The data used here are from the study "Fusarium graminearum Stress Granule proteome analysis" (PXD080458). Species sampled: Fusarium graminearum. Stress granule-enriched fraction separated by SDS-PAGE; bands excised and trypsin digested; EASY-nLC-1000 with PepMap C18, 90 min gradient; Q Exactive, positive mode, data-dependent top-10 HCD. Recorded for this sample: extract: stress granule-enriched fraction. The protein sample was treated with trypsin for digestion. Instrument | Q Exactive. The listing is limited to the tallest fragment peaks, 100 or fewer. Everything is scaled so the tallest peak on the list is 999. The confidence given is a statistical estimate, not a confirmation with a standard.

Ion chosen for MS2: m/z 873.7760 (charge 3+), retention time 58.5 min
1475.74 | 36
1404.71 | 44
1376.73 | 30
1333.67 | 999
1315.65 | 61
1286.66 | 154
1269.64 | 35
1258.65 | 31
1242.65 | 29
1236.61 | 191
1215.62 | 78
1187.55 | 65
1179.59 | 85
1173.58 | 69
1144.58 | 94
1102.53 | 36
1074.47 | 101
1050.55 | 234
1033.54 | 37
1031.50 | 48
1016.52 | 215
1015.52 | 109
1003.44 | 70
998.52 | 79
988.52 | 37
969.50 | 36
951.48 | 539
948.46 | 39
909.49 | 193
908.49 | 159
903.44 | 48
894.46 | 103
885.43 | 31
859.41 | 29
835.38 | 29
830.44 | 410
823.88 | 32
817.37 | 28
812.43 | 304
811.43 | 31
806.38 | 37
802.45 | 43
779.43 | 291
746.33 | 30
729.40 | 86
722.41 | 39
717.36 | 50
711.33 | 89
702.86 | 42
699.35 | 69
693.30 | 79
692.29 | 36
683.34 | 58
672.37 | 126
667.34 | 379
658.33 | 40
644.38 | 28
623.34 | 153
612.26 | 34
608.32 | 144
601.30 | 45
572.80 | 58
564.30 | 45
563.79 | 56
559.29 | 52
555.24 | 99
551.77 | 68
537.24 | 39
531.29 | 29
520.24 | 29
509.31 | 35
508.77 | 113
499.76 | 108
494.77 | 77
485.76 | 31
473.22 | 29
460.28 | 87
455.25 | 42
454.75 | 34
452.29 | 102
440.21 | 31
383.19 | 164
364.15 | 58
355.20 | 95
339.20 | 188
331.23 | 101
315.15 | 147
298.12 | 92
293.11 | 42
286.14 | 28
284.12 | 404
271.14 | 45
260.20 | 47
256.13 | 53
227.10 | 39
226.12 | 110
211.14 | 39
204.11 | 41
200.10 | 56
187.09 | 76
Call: IPQIGYGTWQAAPGEVGN[+0.9840]GVYEALK
How sure: 98%
Other contenders: none
Modified residues: deamidation on N18
Elemental formula: C120H179N29O37
Theoretical neutral mass: 2618.3017 Da
Bond coverage: 22 of 24
Source protein: NADP-dependent oxidoreductase domain-containing protein (FUG_LOCUS416613, A0A4U9FBU3)
Location: 15-39
Measured neutral mass: 2618.306 Da
Residues whose order the peaks leave open: I1-P2, L24-K25
Peak labels:
- 200.10: internal QA
- 211.14: b2
- 226.12: internal PQ
- 260.20: y2
- 271.14: internal QAA
- 284.12: internal PGE
- 286.14: internal GEV
- 293.11: internal YE
- 315.15: internal WQ
- 331.23: y3
- 339.20: b3
- 364.15: internal YEA
- 383.19: internal PGEV
- 440.21: internal PGEVG
- 452.29: b4
- 460.28: y4
- 473.22: internal GTWQ
- 509.31: b5
- 555.24: internal PGEVGN[+0.9840]
- 559.29: internal PQIGY
- 623.34: y5
- 644.38: a6
- 658.33: y13-H2O²⁺
- 667.34: y13²⁺
- 672.37: b6
- 702.86: y14²⁺
- 722.41: y6
- 729.40: b7
- 779.43: y7
- 802.45: a8
- 812.43: b8-H2O
- 830.44: b8
- 894.46: y8
- 951.48: y9
- 998.52: b9-H2O
- 1016.52: b9
- 1050.55: y10
- 1144.58: b10
- 1179.59: y11
- 1215.62: b11
- 1236.61: y12
- 1269.64: b12-NH3
- 1286.66: b12
- 1315.65: y13-H2O
- 1333.67: y13
- 1404.71: y14
- 1475.74: y15